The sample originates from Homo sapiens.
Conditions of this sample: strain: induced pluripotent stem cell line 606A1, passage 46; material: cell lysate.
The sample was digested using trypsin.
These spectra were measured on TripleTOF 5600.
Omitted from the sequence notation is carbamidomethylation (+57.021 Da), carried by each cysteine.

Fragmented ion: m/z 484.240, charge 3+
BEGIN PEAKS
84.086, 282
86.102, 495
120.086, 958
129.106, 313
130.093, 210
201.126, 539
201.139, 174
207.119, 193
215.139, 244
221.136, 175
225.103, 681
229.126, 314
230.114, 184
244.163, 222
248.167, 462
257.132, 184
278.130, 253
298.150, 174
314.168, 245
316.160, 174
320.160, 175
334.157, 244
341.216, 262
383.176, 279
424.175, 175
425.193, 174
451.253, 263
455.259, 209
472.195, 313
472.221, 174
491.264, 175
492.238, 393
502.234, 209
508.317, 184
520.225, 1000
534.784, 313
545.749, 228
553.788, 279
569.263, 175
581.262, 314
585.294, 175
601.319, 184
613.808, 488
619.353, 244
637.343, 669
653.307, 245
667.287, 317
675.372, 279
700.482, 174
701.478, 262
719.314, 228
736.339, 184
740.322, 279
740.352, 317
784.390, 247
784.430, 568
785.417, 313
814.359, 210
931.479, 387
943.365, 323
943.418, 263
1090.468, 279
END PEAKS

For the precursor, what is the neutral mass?
The value is 1449.698 Da, the product of (m/z − 1.00728) and 3.

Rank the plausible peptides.
SHSAHFFEFLTK, 99%

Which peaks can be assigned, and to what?
520.225 (b5) | 637.343 (y5) | 784.430 (y6) | 613.808 (y10^2+) | 931.479 (y7) | 667.287 (b6) | 534.784 (y8^2+) | 1090.468 (b9) | 943.418 (b8) | 334.157 (b6^2+) | 619.353 (y5-H2O) | 545.749 (b9^2+) | 814.359 (b7) | 508.317 (y4)

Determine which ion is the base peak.
The ion observed at m/z 520.225 is b5. It represents the first 5 residues (SHSAH), charge 1+.